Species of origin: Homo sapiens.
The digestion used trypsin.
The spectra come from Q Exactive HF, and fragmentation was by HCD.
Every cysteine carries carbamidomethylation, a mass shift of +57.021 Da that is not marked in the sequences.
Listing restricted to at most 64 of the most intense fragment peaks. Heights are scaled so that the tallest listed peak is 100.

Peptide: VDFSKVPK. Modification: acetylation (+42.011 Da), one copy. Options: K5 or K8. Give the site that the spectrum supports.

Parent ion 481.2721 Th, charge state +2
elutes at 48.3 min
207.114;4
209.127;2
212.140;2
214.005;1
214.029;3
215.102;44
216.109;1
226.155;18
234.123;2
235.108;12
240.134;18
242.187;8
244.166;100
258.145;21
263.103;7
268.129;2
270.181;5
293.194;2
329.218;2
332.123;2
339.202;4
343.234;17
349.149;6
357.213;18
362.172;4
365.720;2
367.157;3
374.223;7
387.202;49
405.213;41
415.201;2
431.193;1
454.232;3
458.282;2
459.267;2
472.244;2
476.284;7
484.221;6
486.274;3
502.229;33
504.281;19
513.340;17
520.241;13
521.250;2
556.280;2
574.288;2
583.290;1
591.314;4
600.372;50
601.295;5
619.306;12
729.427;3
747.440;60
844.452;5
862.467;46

y2 at 244.166, y3 at 343.234 and b5 at 619.306 can be matched with the modification on K5, but not with it on K8. K5 is the modified position, so the peptide reads VDFSK[+42.0106]VPK.

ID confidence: high
Annotated peaks:
y2	244.166
y3	343.234
y4	513.340
y5	600.372
y6	747.440
y6^2	374.223
y7	862.467
b2	215.102
b3	362.172
b5	619.306
y2-18	226.155
y6-18	729.427
y7-18	844.452
b4-18	431.193
b5-18	601.295
a5	591.314
int FS-28	207.114
int FS	235.108
int SK[+42.0106]-18	240.134
int K[+42.0106]V-28	242.187
int SK[+42.0106]	258.145
int DF	263.103
int K[+42.0106]V	270.181
int SK[+42.0106]V-18	339.202
int SK[+42.0106]V	357.213
int FSK[+42.0106]-18	387.202
int FSK[+42.0106]	405.213
int FSK[+42.0106]V	504.281
int DFSK[+42.0106]	520.241